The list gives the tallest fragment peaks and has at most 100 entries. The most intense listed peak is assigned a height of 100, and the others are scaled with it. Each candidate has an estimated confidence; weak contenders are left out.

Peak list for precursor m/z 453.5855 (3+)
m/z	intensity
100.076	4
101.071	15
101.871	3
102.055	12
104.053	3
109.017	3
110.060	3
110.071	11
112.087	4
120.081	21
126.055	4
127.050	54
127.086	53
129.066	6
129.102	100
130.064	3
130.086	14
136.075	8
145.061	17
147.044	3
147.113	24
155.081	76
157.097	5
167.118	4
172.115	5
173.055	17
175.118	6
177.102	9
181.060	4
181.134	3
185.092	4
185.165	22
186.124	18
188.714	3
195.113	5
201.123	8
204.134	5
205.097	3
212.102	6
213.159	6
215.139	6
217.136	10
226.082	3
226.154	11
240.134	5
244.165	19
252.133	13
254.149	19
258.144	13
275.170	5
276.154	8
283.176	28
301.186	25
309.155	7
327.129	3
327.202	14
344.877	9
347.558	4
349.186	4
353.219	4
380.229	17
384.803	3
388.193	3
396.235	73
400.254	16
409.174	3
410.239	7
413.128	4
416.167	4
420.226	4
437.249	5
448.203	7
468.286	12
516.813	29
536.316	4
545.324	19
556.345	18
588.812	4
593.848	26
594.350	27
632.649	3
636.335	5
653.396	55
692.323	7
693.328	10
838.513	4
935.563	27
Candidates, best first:
1. GDPGPPGKPGVVGPK [99%]
Modifications: none; Molecular formula: C61H99N17O18; Calculated monoisotopic mass: 1357.7354 Da; Mass error: -0.5 ppm; Intensity explained: 56%; Cleavages seen: 11 of 14; Protein: Bm9031 (Bm9031, A0A0J9XP86); Location: 32-46; Taxon: Brugia malayi; Observed mass: 1357.735 Da; Stretches of unproven order: G1-D2, G7-K8, G10-V11
Fragment ions:
y1+ 147.113
y2+ 244.165
y3+ 301.186
y4+ 400.254
y6+ 556.345
y7+ 653.396
y7++ 327.202
y9+ 838.513
y10+ 935.563
y10++ 468.286
y11++ 516.813
y12++ 545.324
y13++ 593.848
y13+++ 396.235
b2+ 173.055
b4+ 327.129
y1-H2O+ 129.102
y1-NH3+ 130.086
y2-H2O+ 226.154
y3-H2O+ 283.176
a2+ 145.061
internal PGP 252.133
internal PGV 254.149
internal GPPG 309.155
internal PGPP 349.186
internal PGVV 353.219
internal PPGK 380.229
internal PGVVG 410.239
internal PGKPG 437.249
internal PGKPGV 536.316
y13++ isotope 594.350

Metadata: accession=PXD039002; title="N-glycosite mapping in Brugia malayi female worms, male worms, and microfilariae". The sample originates from Brugia malayi. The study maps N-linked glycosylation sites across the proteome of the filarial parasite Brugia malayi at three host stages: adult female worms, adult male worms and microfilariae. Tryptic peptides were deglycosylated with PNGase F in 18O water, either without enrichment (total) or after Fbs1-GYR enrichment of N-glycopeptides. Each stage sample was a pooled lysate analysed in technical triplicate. The sample: material: whole worms; time: adult male; treatment: PNGase F deglycosylation in 18O water; extract: total tryptic peptides (no enrichment). Proteins were proteolysed with trypsin. Measured on Q Exactive.